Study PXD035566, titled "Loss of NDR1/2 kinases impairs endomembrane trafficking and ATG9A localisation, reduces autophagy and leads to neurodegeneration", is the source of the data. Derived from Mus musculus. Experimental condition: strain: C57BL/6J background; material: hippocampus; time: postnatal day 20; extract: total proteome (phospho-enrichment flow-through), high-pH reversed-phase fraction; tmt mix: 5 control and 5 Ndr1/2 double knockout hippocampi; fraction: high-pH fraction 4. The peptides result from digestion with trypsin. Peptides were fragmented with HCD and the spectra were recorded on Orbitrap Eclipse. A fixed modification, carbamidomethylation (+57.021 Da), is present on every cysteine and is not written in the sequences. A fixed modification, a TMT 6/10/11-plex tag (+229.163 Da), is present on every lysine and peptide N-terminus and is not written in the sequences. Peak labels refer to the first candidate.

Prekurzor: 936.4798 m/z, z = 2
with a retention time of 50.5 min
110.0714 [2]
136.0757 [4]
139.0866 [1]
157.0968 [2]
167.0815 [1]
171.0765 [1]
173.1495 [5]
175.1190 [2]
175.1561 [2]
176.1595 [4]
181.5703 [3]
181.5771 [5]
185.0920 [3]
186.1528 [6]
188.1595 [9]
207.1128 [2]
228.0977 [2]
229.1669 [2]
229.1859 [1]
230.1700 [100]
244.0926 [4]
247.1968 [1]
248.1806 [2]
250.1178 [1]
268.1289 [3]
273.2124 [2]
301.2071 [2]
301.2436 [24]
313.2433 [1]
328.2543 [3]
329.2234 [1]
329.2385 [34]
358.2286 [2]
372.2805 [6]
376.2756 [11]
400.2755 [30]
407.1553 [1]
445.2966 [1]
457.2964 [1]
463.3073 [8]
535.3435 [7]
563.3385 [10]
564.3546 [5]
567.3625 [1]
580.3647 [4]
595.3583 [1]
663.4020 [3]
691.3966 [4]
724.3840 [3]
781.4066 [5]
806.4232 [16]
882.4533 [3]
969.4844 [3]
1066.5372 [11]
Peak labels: imm(Y) (136.0757); internal PS-CO (157.0968); internal PS-H2O (167.0815); internal PS (185.0920); intact tag (230.1700); internal QD (244.0926); a1+ (301.2436); b1+ (329.2385); a2+ (372.2805); y1+ (376.2756); b2+ (400.2755); internal YQD (407.1553); y2-H2O+ (445.2966); y2+ (463.3073); a3+ (535.3435); b3+ (563.3385); y3+ (564.3546); a4+ (663.4020); b4+ (691.3966); y4+ (724.3840); y5+ (781.4066); b5+ (806.4232); y6+ (882.4533); y7+ (969.4844); y8+ (1066.5372)
Hits:
- VAYQDPSTGCTSK: 0.99
Modifications: only the fixed ones
Molecular formula: C74[13C]8H132N18[15N]2O27S
Calculated monoisotopic mass: 1870.9501 Da
Matched intensity: 81%
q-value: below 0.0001
Species: Mus musculus
Measured neutral mass: 1870.945 Da
Order taken from the database: none